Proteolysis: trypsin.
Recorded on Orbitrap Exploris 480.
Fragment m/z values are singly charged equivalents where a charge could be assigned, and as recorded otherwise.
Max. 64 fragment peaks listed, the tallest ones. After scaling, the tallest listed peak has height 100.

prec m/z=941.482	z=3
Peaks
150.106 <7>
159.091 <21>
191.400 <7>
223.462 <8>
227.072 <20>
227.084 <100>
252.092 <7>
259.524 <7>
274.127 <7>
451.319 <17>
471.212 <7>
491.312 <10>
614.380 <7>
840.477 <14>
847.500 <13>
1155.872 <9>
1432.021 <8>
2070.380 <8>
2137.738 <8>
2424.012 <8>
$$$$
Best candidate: (tmtpro)-SVGWISQWEEM(ox)ITDPEYK(tmtpro) (0.90)
Calculated monoisotopic mass: 2821.4130 Da
Intensity explained: 28%
Backbone bonds with an ion: 5 of 17
Observed mass: 2821.424 Da
Residues whose order the peaks leave open: S1-V2, G3-I5, S6-D14, P15-E16
Peak annotations:
| m/z | ion |
|---|---|
| 159.091 | imm W |
| 451.319 | y1 |
| 491.312 | b2 |
| 614.380 | y2 |
| 840.477 | y4 |
| 847.500 | b5 |